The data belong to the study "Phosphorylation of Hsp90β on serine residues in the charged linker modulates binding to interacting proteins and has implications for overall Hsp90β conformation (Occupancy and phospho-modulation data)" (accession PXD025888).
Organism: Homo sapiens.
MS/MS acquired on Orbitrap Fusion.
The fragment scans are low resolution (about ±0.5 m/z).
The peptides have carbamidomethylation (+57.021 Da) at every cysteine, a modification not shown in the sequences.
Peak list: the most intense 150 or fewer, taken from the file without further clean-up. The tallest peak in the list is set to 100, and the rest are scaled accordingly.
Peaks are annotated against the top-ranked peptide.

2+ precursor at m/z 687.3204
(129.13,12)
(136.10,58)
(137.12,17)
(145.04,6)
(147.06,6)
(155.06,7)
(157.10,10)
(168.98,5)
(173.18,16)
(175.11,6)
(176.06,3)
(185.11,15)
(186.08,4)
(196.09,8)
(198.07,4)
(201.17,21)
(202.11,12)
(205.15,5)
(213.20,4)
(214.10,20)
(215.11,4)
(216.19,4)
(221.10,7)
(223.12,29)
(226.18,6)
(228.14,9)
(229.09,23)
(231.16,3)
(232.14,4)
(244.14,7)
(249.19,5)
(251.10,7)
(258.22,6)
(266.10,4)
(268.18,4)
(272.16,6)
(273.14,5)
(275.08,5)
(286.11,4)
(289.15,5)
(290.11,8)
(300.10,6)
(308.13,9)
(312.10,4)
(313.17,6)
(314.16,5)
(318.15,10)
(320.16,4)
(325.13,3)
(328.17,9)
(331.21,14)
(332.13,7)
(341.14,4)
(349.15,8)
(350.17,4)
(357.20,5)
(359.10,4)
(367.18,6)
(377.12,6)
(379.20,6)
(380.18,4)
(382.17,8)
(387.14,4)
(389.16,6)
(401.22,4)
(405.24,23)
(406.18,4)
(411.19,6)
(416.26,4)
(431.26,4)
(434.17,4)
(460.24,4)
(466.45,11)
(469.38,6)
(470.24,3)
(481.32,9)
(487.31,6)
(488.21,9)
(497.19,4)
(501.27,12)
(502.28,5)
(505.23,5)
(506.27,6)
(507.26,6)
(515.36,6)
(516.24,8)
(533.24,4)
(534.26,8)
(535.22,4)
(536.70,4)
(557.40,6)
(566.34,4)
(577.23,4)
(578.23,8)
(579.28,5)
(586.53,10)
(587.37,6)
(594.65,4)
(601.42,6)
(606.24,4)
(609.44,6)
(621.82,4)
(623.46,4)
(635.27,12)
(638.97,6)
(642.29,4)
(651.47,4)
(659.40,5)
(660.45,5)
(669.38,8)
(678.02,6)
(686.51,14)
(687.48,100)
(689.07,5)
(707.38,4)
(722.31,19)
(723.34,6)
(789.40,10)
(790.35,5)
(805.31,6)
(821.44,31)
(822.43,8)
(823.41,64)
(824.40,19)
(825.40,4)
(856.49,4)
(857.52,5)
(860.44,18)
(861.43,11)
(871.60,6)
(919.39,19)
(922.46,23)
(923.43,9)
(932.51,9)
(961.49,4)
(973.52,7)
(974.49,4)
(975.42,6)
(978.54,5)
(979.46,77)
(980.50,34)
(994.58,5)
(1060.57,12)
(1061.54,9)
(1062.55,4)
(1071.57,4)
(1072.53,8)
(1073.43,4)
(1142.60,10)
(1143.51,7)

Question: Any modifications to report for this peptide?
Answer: Yes. To be listed: a heavy SILAC label on K13.

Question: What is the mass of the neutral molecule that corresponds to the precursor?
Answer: It comes to 1372.626 Da, via (m/z − 1.00728) × 2.

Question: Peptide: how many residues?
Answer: 13 residues.

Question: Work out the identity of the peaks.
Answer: 136.10 (imm(Y)), 145.04 (b2), 155.06 (y1), 214.10 (b3-H2O), 232.14 (b3), 318.15 (y2), 367.18 (a4), 377.12 (b4-H2O), 405.24 (y3), 406.18 (y3 M+1), 434.17 (b5-H2O), 516.24 (y4-H2O), 533.24 (b6-H2O), 534.26 (y4), 535.22 (y4 M+1), 635.27 (y5), 722.31 (y6), 723.34 (y6 M+1), 823.41 (y7), 824.40 (y7 M+1), 922.46 (y8), 923.43 (y8 M+1), 961.49 (y9-H2O), 979.46 (y9), 980.50 (y9 M+1), 1142.60 (y10), 1143.51 (y10 M+1)

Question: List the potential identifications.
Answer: GSSYGVTSTESYK(+8)
Match probability: 99%

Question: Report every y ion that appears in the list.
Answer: y1, y2, y3, y4, y5, y6, y7, y8, y9 and y10.

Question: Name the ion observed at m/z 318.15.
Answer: m/z: 318.15 | Ion: y2 | Description: the last 2 residues (YK), charge 1+

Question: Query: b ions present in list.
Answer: b2 and b3.